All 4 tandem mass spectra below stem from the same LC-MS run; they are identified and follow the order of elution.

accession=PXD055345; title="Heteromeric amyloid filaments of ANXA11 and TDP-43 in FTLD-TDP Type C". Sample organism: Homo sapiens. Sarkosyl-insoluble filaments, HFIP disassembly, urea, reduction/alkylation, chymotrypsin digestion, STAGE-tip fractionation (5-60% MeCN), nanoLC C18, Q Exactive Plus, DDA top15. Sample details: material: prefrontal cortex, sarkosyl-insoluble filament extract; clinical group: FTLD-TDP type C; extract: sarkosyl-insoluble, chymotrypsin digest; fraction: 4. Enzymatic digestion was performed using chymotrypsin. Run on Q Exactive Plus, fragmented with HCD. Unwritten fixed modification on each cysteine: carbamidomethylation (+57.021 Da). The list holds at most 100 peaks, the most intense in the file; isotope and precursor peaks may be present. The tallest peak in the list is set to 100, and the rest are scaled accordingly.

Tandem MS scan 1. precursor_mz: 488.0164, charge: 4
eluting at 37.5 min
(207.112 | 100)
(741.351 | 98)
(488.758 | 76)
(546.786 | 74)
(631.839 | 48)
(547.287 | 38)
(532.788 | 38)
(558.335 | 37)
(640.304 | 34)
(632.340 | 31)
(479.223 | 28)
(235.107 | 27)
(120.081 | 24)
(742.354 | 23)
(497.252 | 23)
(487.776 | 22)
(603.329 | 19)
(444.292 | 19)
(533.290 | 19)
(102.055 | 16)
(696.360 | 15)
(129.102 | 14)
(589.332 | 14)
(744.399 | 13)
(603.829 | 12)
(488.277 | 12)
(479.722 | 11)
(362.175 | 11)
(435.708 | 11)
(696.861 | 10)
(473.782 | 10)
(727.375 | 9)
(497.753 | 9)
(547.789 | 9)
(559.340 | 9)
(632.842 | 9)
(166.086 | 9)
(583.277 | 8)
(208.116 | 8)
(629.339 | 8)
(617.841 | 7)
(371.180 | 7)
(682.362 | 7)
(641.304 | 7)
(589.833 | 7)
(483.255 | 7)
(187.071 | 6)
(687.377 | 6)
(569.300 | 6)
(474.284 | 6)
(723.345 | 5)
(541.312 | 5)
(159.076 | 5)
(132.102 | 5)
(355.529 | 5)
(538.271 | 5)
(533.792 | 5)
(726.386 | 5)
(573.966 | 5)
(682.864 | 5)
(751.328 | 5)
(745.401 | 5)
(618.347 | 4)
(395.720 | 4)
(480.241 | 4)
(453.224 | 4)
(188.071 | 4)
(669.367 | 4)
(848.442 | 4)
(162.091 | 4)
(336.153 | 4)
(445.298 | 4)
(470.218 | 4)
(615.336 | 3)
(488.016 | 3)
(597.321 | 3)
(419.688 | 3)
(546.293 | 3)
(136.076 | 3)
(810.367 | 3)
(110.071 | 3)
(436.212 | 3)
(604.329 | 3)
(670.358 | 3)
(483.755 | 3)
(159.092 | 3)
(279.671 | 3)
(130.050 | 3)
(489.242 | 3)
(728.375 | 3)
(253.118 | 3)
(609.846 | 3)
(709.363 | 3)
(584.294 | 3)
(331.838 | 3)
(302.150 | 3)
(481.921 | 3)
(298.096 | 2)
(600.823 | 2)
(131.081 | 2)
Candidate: SNERHARAAVLGENGRVL (0.99)
Chemical formula: C80H137N31O26; From protein: RNA-binding protein Raly (RALY, Q9UKM9); Species: Homo sapiens
Explained peaks: 132.10 y1, 444.29 y4, 558.34 y5, 279.67 y5++, 687.38 y6, 744.40 y7, 497.25 b9++, 331.84 b9+++, 546.79 b10++, 603.33 b11++, 631.84 b12++, 696.36 b13++, 541.31 y5-NH3, 669.37 y6-H2O, 726.39 y7-H2O, 727.38 y7-NH3, 453.22 b8-NH3++, 538.27 b10-NH3++, 488.02 precursor++++, 102.06 imm. E, 110.07 imm. H, 445.30 y4 M+1, 497.75 b9++ M+1, 547.29 b10++ M+1, 547.79 b10++ M+2, 559.34 y5 M+1, 603.83 b11++ M+1, 604.33 b11++ M+2, 632.34 b12++ M+1, 632.84 b12++ M+2, 696.86 b13++ M+1, 728.38 y7-NH3 M+1, 745.40 y7 M+1

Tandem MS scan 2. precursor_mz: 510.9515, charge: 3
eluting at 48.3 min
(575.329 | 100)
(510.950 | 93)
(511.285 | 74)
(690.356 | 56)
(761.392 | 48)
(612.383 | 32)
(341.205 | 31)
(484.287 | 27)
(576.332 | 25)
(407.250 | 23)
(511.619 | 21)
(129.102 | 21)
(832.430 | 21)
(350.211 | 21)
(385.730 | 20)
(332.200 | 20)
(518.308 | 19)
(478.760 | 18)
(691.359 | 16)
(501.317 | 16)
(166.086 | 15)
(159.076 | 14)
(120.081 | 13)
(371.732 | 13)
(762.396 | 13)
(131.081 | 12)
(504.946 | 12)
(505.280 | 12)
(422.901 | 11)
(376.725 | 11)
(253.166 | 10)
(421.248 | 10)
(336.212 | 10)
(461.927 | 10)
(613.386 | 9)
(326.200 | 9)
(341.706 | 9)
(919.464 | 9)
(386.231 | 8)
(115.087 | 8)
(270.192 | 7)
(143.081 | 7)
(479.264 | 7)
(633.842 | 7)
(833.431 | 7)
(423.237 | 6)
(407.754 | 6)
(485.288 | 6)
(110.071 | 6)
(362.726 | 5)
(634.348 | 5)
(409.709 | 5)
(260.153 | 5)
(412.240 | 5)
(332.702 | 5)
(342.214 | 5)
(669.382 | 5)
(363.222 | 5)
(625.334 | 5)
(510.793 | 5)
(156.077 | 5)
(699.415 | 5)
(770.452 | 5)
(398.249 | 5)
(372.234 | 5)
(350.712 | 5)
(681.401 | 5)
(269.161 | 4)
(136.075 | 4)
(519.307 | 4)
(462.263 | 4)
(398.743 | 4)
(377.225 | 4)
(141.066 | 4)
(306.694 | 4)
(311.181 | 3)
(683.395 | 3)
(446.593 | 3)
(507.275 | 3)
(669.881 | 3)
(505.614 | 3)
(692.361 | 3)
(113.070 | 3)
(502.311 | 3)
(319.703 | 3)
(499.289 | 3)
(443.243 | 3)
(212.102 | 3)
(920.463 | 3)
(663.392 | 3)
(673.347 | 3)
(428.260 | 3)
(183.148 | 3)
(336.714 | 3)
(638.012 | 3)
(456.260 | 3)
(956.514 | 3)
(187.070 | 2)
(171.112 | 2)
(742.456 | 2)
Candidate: IRVDKSAADGPRVF (0.99)
Chemical formula: C67H111N21O20; From protein: Phenylalanine--tRNA ligase alpha subunit (FARSA, Q9Y285); Species: Homo sapiens
Explained peaks: 166.09 y1, 518.31 y4, 575.33 y5, 690.36 y6, 761.39 y7, 832.43 y8, 919.46 y9, 270.19 b2, 484.29 b4, 612.38 b5, 306.69 b5++, 699.42 b6, 350.21 b6++, 770.45 b7, 385.73 b7++, 956.51 b9, 478.76 b9++, 507.28 b10++, 633.84 b12++, 253.17 b2-NH3, 681.40 b6-H2O, 341.21 b6-H2O++, 376.73 b7-H2O++, 412.24 b8-H2O++, 625.33 b12-NH3++, 742.46 a7, 504.95 precursor-H2O+++, 510.95 precursor+++, 115.09 int(AA-CO), 131.08 int(SA-CO), 141.07 int(SA-H2O), 143.08 int(AA), 159.08 int(SA), 187.07 int(AD), 311.18 int(GPR), 120.08 imm. F, 341.71 b6-H2O++ M+1, 350.71 b6++ M+1, 377.23 b7-H2O++ M+1, 386.23 b7++ M+1, 479.26 b9++ M+1, 485.29 b4 M+1, 505.28 precursor-H2O+++ M+1, 505.61 precursor-H2O+++ M+2, 511.29 precursor+++ M+1, 511.62 precursor+++ M+2, 519.31 y4 M+1, 576.33 y5 M+1, 613.39 b5 M+1, 634.35 b12++ M+1, 691.36 y6 M+1, 692.36 y6 M+2, 762.40 y7 M+1, 833.43 y8 M+1, 920.46 y9 M+1

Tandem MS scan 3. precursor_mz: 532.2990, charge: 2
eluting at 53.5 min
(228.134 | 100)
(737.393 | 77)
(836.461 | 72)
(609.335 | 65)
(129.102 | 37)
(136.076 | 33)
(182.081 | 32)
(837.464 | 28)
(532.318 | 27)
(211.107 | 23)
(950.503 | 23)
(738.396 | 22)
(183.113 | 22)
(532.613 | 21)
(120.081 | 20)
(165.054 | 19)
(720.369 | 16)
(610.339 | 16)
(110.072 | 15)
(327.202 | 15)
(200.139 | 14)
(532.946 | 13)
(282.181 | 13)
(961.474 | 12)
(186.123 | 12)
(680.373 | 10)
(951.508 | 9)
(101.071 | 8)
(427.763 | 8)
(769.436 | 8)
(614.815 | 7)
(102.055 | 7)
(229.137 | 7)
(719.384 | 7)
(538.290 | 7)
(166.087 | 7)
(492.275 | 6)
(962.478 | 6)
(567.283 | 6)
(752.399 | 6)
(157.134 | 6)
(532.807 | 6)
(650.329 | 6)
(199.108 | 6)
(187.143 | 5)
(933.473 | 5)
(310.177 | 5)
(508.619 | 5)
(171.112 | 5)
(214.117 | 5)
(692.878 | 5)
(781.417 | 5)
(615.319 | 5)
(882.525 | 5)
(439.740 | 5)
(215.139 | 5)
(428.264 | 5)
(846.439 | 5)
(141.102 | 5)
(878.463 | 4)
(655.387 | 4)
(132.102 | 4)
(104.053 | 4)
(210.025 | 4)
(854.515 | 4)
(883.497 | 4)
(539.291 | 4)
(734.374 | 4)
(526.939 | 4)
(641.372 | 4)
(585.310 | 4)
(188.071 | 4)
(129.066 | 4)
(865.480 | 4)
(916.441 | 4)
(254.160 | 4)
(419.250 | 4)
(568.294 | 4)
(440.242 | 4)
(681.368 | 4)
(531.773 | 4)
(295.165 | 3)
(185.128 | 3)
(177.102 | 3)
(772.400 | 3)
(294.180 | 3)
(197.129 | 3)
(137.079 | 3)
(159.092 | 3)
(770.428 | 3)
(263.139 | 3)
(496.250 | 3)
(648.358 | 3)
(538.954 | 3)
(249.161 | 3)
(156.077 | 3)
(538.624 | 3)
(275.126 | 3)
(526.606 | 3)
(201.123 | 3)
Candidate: LNVQGRTLY (0.99)
Chemical formula: C47H78N14O14; From protein: Iron-sulfur cluster assembly factor IBA57, mitochondrial (IBA57, Q5T440); Species: Homo sapiens
Explained peaks: 182.08 y1, 295.17 y2, 609.34 y5, 737.39 y6, 836.46 y7, 950.50 y8, 228.13 b2, 327.20 b3, 769.44 b7, 719.38 y6-H2O, 720.37 y6-NH3, 933.47 y8-NH3, 211.11 b2-NH3, 310.18 b3-NH3, 752.40 b7-NH3, 865.48 b8-NH3, 200.14 a2, 186.12 int(NV-CO), 187.14 int(TL-CO), 197.13 int(TL-H2O), 214.12 int(NV), 215.14 int(TL), 428.26 int(GRTL), 101.07 imm. Q, 136.08 imm. Y, 137.08 imm. Y M+1, 229.14 b2 M+1, 610.34 y5 M+1, 738.40 y6 M+1, 837.46 y7 M+1, 951.51 y8 M+1

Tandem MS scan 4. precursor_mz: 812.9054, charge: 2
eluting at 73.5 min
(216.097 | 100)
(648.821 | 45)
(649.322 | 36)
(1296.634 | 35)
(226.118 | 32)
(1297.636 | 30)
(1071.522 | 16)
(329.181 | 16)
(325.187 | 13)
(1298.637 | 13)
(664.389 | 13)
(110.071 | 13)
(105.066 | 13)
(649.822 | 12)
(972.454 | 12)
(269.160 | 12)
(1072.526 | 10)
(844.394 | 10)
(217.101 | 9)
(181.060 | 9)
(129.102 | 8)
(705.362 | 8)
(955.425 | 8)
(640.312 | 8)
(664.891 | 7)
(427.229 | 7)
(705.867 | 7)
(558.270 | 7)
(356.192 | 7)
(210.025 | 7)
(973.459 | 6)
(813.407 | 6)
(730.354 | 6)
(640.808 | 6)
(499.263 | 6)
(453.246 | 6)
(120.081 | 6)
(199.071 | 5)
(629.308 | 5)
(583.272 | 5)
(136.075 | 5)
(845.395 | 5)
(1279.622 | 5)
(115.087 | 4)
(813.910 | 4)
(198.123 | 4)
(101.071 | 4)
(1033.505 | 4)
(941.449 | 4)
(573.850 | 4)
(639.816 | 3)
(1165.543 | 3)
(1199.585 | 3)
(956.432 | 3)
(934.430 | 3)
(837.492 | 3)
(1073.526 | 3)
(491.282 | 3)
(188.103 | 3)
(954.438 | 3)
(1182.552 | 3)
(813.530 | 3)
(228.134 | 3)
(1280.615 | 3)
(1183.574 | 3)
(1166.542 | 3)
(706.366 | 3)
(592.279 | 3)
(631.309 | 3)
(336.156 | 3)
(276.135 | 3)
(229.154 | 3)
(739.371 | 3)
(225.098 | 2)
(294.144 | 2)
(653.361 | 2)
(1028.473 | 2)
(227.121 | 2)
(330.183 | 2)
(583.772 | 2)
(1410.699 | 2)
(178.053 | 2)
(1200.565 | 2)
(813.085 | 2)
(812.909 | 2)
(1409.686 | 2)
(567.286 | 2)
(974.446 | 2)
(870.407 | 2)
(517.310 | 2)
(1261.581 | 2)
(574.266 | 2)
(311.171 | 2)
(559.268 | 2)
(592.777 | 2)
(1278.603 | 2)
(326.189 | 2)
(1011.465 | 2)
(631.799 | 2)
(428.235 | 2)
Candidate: SQLPQVQNTAMASHL (0.99)
Chemical formula: C68H113N21O23S; From protein: RNA-binding protein 4 (RBM4, Q9BWF3); Species: Homo sapiens
Explained peaks: 269.16 y2, 356.19 y3, 427.23 y4, 558.27 y5, 629.31 y6, 730.35 y7, 844.39 y8, 972.45 y9, 1071.52 y10, 1199.59 y11, 1296.63 y12, 648.82 y12++, 705.36 y13++, 216.10 b2, 329.18 b3, 653.36 b6, 954.44 y9-H2O, 955.43 y9-NH3, 1182.55 y11-NH3, 639.82 y12-H2O++, 640.31 y12-NH3++, 199.07 b2-NH3, 311.17 b3-H2O, 188.10 a2, 812.91 precursor++, 198.12 int(PQ-CO), 225.10 int(SH), 226.12 int(PQ), 228.13 int(QV), 325.19 int(PQV), 453.25 int(PQVQ), 567.29 int(PQVQN), 101.07 imm. Q, 110.07 imm. H, 217.10 b2 M+1, 227.12 int(PQ) M+1, 326.19 int(PQV) M+1, 330.18 b3 M+1, 428.24 y4 M+1, 559.27 y5 M+1, 640.81 y12-NH3++ M+1, 649.32 y12++ M+1, 649.82 y12++ M+2, 705.87 y13++ M+1, 706.37 y13++ M+2, 845.40 y8 M+1, 956.43 y9-NH3 M+1, 973.46 y9 M+1, 1072.53 y10 M+1, 1073.53 y10 M+2, 1297.64 y12 M+1, 1298.64 y12 M+2